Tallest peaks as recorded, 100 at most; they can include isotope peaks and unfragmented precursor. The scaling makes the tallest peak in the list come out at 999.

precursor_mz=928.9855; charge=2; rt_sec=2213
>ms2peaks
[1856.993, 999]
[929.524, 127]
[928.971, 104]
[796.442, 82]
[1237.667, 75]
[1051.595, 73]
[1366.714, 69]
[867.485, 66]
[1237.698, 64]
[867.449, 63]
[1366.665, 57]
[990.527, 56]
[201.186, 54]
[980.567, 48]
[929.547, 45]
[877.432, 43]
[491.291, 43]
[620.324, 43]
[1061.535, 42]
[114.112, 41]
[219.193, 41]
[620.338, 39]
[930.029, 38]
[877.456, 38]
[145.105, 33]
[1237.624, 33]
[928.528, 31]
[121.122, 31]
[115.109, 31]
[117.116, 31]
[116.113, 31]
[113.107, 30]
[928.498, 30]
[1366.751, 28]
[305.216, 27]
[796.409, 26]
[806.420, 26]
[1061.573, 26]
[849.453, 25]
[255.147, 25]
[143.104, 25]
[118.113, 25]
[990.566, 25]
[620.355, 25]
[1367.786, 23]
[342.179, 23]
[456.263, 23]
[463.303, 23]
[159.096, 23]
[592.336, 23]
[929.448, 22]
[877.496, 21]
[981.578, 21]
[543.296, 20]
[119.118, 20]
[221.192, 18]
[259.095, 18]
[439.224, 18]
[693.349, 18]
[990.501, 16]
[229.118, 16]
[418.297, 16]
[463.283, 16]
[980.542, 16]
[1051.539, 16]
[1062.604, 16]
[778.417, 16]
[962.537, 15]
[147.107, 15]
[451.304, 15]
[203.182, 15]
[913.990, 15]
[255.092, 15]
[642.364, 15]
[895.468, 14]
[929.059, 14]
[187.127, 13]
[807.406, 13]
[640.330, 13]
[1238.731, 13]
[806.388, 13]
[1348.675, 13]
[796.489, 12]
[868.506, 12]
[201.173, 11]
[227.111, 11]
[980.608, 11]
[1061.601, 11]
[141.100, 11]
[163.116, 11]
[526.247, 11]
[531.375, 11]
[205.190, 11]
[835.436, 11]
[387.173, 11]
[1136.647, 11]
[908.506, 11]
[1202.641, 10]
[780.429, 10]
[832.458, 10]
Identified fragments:
parent 1856.993
y8 796.442
y12 1237.667
y11 1051.595
y13 1366.714
y9 867.485
b5 990.527
b1 491.291
reporter 114.112
b2 620.338
b4 877.456
reporter 121.122
reporter 115.109
reporter 117.116
reporter 116.113
reporter 113.107
whole tag 305.216
b3 806.420
b6 1061.573
y9-H2O 849.453
y2-NH3 255.147
reporter 118.113
y3-NH3 342.179
y4 456.263
a1 463.303
a2 592.336
y5 543.296
reporter 119.118
y4-NH3 439.224
y10 980.542
a3 778.417
y10-H2O 962.537
y6 642.364
y13-H2O 1348.675
y5-NH3 526.247
internal EWA 387.173
Ranked matches:
  [iTRAQ8plex]-WEWAIAPGVSPSPR (99%)
Mods: an iTRAQ 8-plex tag on the N-terminus; Molecular formula: C80[13C]7H129N22[15N]O22; Intensity explained: 57%; Measured neutral mass: 1855.956 Da

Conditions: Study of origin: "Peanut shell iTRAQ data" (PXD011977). The sample was taken from Arachis hypogaea. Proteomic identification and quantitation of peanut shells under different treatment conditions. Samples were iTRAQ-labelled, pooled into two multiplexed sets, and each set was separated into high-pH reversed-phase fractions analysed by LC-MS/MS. Experimental condition: run type: fraction series; material: shell; extract: high-pH reversed-phase peptide fraction; itraq channels: mixed treatment conditions. Digestion: trypsin. Analysis was carried out on TripleTOF 5600.